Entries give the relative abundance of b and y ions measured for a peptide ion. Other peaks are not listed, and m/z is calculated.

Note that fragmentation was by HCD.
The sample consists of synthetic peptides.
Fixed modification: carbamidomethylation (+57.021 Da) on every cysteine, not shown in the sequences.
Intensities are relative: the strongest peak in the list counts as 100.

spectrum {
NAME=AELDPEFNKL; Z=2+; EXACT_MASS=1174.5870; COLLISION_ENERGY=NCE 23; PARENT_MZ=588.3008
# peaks
132.102[2.1] y(1)
201.087[79.4] b(2)
260.197[5.2] y(2)
314.171[16.7] b(3)
374.205[21.0] y(6)^2+
429.198[35.7] b(4)
431.719[2.7] y(7)^2+
488.261[10.4] y(8)^2+
521.308[6.0] y(4)
522.753[2.8] b(9)^2+
526.251[1.3] b(5)
552.782[3.1] y(9)^2+
650.351[2.4] y(5)
655.293[3.7] b(6)
747.404[100.0] y(6)
802.362[4.9] b(7)
862.430[42.7] y(7)
916.405[5.2] b(8)
975.515[54.0] y(8)
1044.500[2.4] b(9)
1104.557[1.1] y(9)
}

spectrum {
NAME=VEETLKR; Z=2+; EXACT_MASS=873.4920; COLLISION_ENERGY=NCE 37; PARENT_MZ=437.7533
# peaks
175.119[64.0] y(1)
229.118[31.9] b(2)
259.176[7.8] y(4)^2+
303.214[19.3] y(2)
323.698[4.3] y(5)^2+
358.161[1.3] b(3)
388.219[4.1] y(6)^2+
416.298[19.1] y(3)
517.346[69.5] y(4)
646.388[100.0] y(5)
775.431[81.9] y(6)
}

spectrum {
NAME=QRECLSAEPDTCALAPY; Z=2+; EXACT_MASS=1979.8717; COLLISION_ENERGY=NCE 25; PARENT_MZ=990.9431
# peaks
182.081[1.0] y(1)
279.134[100.0] y(2)
285.167[0.8] b(2)
350.171[15.7] y(3)
414.210[0.8] b(3)
463.255[0.4] y(4)
536.248[0.3] b(9)^2+
574.240[1.2] b(4)
593.761[0.5] b(10)^2+
644.285[2.4] b(11)^2+
687.324[3.2] b(5)
694.323[0.7] y(6)
724.301[6.0] b(12)^2+
759.819[20.7] b(13)^2+
774.356[1.8] b(6)
816.361[14.0] b(14)^2+
845.393[4.9] b(7)
851.880[16.0] b(15)^2+
900.406[0.8] b(16)^2+
974.436[24.0] b(8)
1007.450[2.3] y(9)
1071.489[0.6] b(9)
1136.493[0.4] y(10)
1186.516[4.7] b(10)
1287.563[1.4] b(11)
1447.594[1.2] b(12)
1518.631[3.2] b(13)
1631.715[8.5] b(14)
1702.752[31.1] b(15)
}

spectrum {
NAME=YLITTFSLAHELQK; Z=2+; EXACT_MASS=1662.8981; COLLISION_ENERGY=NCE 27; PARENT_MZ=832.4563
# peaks
147.113[10.0] y(1)
275.171[9.6] y(2)
277.155[100.0] b(2)
388.255[9.8] y(3)
390.239[16.6] b(3)
491.286[10.5] b(4)
517.298[11.8] y(4)
536.793[3.8] y(9)^2+
587.317[9.6] y(10)^2+
592.334[3.0] b(5)
637.841[28.9] y(11)^2+
638.832[8.6] b(11)^2+
654.357[23.6] y(5)
694.383[52.4] y(12)^2+
695.374[12.7] b(12)^2+
725.394[25.7] y(6)
739.403[1.9] b(6)
750.925[12.4] y(13)^2+
826.435[2.3] b(7)
838.478[14.8] y(7)
925.510[37.7] y(8)
939.519[1.2] b(8)
1072.579[40.2] y(9)
1147.615[4.5] b(10)
1173.626[35.2] y(10)
1274.674[59.3] y(11)
1276.657[16.1] b(11)
1387.758[23.7] y(12)
1389.741[11.2] b(12)
1500.842[1.4] y(13)
1517.800[4.8] b(13)
}

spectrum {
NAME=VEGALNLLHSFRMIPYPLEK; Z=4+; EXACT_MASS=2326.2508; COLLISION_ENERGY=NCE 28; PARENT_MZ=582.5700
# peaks
147.113[5.2] y(1)
229.118[27.4] b(2)
276.155[4.0] y(2)
286.140[3.2] b(3)
325.181[1.1] y(5)^2+
357.177[0.9] b(4)
373.708[1.0] y(6)^2+
389.239[0.7] y(3)
486.292[6.0] y(4)
506.603[2.2] y(12)^3+
527.957[0.3] b(14)^3+
544.297[0.4] y(13)^3+
573.821[2.1] y(9)^2+
581.992[3.2] y(14)^3+
584.304[1.2] b(6)
614.663[0.7] b(16)^3+
620.006[6.3] y(15)^3+
647.355[1.5] y(10)^2+
649.356[0.8] y(5)
657.701[12.7] y(16)^3+
669.370[0.8] b(12)^2+
681.380[6.8] y(17)^3+
690.871[9.5] y(11)^2+
697.388[0.9] b(7)
700.387[100.0] y(18)^3+
743.401[34.0] y(19)^3+
746.408[10.6] y(6)
759.400[21.0] y(12)^2+
791.432[0.9] b(14)^2+
815.942[17.2] y(13)^2+
859.492[0.3] y(7)
872.484[8.7] y(14)^2+
921.490[2.0] b(16)^2+
929.506[14.6] y(15)^2+
986.048[4.0] y(16)^2+
990.533[0.3] y(8)
1021.566[0.4] y(17)^2+
1050.077[0.6] y(18)^2+
}

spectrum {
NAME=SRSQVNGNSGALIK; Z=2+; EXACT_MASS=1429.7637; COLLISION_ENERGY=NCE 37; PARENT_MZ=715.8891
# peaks
147.113[75.1] y(1)
260.197[38.8] y(2)
365.186[26.0] b(7)^2+
373.281[13.0] y(3)
465.723[4.8] b(9)^2+
494.234[4.6] b(10)^2+
558.299[4.9] b(5)
672.342[7.8] b(6)
729.364[5.6] b(7)
843.407[7.0] b(8)
987.460[29.6] b(10)
1058.497[100.0] b(11)
1171.581[64.0] b(12)
1284.666[5.6] b(13)
}

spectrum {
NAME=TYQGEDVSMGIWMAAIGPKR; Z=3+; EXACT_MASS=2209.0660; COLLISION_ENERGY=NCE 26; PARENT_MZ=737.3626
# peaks
175.119[5.6] y(1)
265.118[25.7] b(2)
393.177[11.3] b(3)
457.288[11.3] y(4)
570.372[3.6] y(5)
600.340[10.6] y(11)^2+
641.409[6.2] y(6)
665.860[11.3] y(12)^2+
709.376[41.1] y(13)^2+
712.446[10.6] y(7)
758.910[13.0] y(14)^2+
816.423[22.4] y(15)^2+
909.456[100.0] y(17)^2+
973.485[66.6] y(18)^2+
1029.566[10.7] y(9)
1199.672[7.4] y(11)
1417.744[2.6] y(13)
}

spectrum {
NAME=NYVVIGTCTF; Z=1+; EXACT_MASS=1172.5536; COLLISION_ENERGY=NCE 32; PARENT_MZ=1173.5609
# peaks
267.134[1.7] y(2)
278.114[45.7] b(2)
377.182[100.0] b(3)
427.165[7.7] y(3)
476.250[38.4] b(4)
528.212[1.0] y(4)
585.234[1.7] y(5)
589.334[4.2] b(5)
646.356[1.7] b(6)
698.318[8.9] y(6)
747.404[1.0] b(7)
797.386[2.5] y(7)
}

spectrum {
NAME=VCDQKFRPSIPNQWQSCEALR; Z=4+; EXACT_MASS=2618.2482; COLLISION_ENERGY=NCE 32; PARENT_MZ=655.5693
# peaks
175.119[23.6] y(1)
260.106[15.5] b(2)
288.203[8.0] y(2)
359.240[13.9] y(3)
375.133[4.4] b(3)
467.732[5.6] b(7)^2+
481.578[5.6] b(12)^3+
488.283[13.5] y(4)
559.774[10.7] b(9)^2+
586.291[6.4] b(14)^3+
616.316[56.8] b(10)^2+
631.287[8.4] b(5)
648.313[24.1] y(5)
664.843[7.3] b(11)^2+
721.864[32.2] b(12)^2+
735.345[100.0] y(6)
785.893[46.3] b(13)^2+
787.390[8.0] y(19)^3+
863.404[59.1] y(7)
878.933[8.1] b(14)^2+
1049.483[16.1] y(8)
1231.625[13.9] b(10)
}

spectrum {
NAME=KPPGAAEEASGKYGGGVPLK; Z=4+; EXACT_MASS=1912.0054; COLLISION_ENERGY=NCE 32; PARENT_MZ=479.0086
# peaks
147.113[57.0] y(1)
179.128[9.4] y(3)^2+
226.155[12.1] b(2)
260.197[10.3] y(2)
261.655[7.6] b(6)^2+
357.250[100.0] y(3)
451.266[53.0] b(5)
488.285[38.9] y(10)^2+
522.303[65.8] b(6)
531.801[98.4] y(11)^2+
562.291[12.4] b(12)^2+
567.319[73.0] y(12)^2+
627.382[40.4] y(7)
631.841[26.7] y(13)^2+
651.346[44.8] b(7)
780.389[45.5] b(8)
790.446[50.4] y(8)
}

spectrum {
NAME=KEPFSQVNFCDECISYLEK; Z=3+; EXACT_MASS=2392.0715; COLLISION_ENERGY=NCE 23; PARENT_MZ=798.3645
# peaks
147.113[26.9] y(1)
258.145[19.9] b(2)
276.155[23.6] y(2)
389.239[33.7] y(3)
408.716[5.8] b(7)^2+
456.728[15.4] y(7)^2+
465.738[16.1] b(8)^2+
502.266[14.8] b(4)
521.250[4.3] y(8)^2+
539.272[46.5] b(9)^2+
552.303[32.5] y(4)
589.298[14.2] b(5)
619.287[36.3] b(10)^2+
639.335[100.0] y(5)
658.779[40.8] y(10)^2+
676.801[23.4] b(11)^2+
717.357[32.3] b(6)
732.313[42.9] y(11)^2+
741.322[18.8] b(12)^2+
752.419[54.2] y(6)
789.334[55.3] y(12)^2+
816.425[48.1] b(7)
821.337[27.3] b(13)^2+
838.868[7.1] y(13)^2+
877.879[20.2] b(14)^2+
912.450[65.5] y(7)
921.395[12.9] b(15)^2+
930.468[53.7] b(8)
946.414[5.5] y(15)^2+
1002.927[6.0] b(16)^2+
1041.492[30.8] y(8)
1059.469[7.4] b(17)^2+
1068.474[37.5] y(17)^2+
1077.536[31.7] b(9)
1123.990[5.9] b(18)^2+
1156.519[69.0] y(9)
1237.567[14.8] b(10)
1316.550[40.8] y(10)
1463.618[5.6] y(11)
}

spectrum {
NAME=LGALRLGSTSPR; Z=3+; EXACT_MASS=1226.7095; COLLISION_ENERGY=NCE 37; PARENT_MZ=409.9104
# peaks
171.113[9.1] b(2)
175.119[10.9] y(1)
242.150[4.6] b(3)
272.172[7.6] y(2)
341.224[1.5] b(7)^2+
359.198[4.1] y(7)^2+
359.204[4.1] y(3)
437.249[3.5] y(8)^2+
460.251[3.7] y(4)
478.780[0.5] b(10)^2+
493.791[6.4] y(9)^2+
511.335[2.1] b(5)
527.306[0.9] b(11)^2+
529.309[17.6] y(10)^2+
547.283[5.3] y(5)
557.820[100.0] y(11)^2+
604.305[24.6] y(6)
717.389[25.2] y(7)
873.490[0.4] y(8)
}

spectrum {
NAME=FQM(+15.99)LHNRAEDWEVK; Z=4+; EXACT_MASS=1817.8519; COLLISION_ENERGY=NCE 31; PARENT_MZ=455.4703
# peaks
147.113[100.0] y(1)
246.181[88.5] y(2)
276.134[23.1] b(2)
375.224[4.8] y(3)
420.193[5.5] b(10)^3+
428.542[22.7] y(10)^3+
466.237[8.5] y(11)^3+
515.249[31.7] y(12)^3+
557.935[11.4] y(13)^3+
561.303[39.1] y(4)
572.272[3.8] b(9)^2+
573.781[53.3] y(9)^2+
629.785[39.9] b(10)^2+
642.310[45.5] y(10)^2+
673.313[47.5] b(5)
698.852[24.0] y(11)^2+
722.825[22.1] b(11)^2+
787.346[4.3] b(12)^2+
}